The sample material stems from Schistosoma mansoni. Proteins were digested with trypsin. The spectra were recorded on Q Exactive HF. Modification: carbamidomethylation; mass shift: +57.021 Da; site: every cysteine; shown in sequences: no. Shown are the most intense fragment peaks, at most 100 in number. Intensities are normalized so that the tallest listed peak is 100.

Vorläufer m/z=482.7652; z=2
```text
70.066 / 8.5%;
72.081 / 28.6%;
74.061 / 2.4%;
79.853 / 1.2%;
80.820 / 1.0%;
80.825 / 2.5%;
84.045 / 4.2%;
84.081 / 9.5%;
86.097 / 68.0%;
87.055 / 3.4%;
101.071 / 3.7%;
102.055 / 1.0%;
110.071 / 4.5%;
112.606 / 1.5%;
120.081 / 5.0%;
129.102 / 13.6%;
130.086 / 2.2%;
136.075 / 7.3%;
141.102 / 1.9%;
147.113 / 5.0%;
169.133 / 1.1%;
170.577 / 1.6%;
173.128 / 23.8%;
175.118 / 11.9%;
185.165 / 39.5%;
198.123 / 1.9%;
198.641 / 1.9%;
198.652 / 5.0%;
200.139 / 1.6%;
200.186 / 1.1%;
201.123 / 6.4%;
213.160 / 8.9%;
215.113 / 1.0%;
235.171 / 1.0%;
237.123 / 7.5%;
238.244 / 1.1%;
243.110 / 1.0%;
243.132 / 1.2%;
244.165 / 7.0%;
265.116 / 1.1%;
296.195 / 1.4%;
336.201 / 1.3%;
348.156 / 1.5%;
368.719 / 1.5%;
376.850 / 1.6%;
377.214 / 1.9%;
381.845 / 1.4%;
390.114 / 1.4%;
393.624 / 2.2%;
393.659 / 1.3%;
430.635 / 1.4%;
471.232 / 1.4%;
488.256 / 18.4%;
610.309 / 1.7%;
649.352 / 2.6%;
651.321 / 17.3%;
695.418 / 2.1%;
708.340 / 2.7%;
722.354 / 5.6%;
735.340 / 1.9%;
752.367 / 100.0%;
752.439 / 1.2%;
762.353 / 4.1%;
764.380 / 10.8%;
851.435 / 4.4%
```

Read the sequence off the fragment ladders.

Precursor neutral mass is 963.516 Da (m/z 482.7652, charge state 2+).

Start at 19.018 (water plus a proton) and follow the y series from the C-terminus:
y1 175.118: +156.100 = R
y? 488.256: +313.138 = a stretch of undetermined residues
y? 651.321: +163.065 = Y
y? 752.367: +101.046 = T
y? 851.435: +99.068 = V
From the final y ion to the full peptide (MH+): 113.09 = L/I

So far the sequence reads LVTY[313.138 Da]R, with masses in place of the unread parts. L is written for L/I.

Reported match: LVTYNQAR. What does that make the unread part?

313.138 = NQA (calculated 313.139)
The peptide's calculated mass is 963.514 Da.

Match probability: 95%
Assigned peaks: y1 175.118 | y4 488.256 | y5 651.321 | y6 752.367 | y7 851.435 | b2 213.160 | y4-NH3 471.232 | y6-NH3 735.340 | b3-H2O 296.195 | a2 185.165 | int VT-CO 173.128 | int VT 201.123 | int NQ-CO 215.113 | int TY-CO 237.123 | int NQ 243.110 | int TY 265.116 | V immonium 72.081 | T immonium 74.061 | Q-NH3 immonium 84.045 | L/I immonium 86.097 | N immonium 87.055 | Q immonium 101.071 | Y immonium 136.075